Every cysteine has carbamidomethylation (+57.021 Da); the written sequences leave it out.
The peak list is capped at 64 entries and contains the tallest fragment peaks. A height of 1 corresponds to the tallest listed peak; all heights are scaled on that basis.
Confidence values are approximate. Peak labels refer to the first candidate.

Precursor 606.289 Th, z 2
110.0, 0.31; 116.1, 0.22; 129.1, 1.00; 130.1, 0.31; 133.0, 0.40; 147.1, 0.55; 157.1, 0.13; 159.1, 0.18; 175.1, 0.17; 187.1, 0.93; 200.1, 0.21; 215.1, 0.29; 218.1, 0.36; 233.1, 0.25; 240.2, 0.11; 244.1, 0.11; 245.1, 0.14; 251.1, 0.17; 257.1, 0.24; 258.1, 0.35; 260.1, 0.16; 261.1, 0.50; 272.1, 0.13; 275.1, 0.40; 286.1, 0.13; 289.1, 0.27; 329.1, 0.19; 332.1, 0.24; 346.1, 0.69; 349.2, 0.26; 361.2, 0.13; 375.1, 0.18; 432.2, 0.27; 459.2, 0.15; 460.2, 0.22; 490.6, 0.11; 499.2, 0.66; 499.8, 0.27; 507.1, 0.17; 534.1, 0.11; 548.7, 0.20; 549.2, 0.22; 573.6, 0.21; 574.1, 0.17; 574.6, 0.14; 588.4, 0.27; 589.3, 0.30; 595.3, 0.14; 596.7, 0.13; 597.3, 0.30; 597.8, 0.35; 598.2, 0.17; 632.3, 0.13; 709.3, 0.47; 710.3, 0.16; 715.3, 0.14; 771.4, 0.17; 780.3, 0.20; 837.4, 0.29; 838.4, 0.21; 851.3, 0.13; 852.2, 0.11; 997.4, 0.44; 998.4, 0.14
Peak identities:
- 147.1: y1 +K
- 218.1: y2 +A
- 361.2: y3 +E(+14.02)
- 432.2: y4 +A
- 595.3: y5 +Y
- 709.3: y6 +N
- 837.4: y7 +K
- 997.4: y8 +C
- 499.2: y8²⁺
- 215.1: b2 +DV
- 375.1: b3 +C
- 780.3: b6 +KNY
- 851.3: b7 +A
- 129.1: y1-H2O
- 200.1: y2-H2O
- 187.1: a2
- 597.3: p-H2O²⁺
- 710.3: y6 M+1
- 998.4: y8 M+1
Candidates: {"DVCKNYAE(+14.02)AK": "fairly high, 90%"}
Modifications: methylation on E8; Chemical formula: C51H82N14O18S; Share of listed intensity explained: 41%; Bond coverage: 8 of 9; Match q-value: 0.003; Protein: Albumin (ALB, P02768); Position in protein: 338-347; Taxon: Homo sapiens; Order not fixed by the main ion series: D1-V2

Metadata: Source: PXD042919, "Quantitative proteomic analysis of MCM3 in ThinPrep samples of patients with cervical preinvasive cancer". Sample from Homo sapiens. The peptides result from digestion with trypsin. Low-resolution MS/MS; allow 0.5 m/z on fragment masses.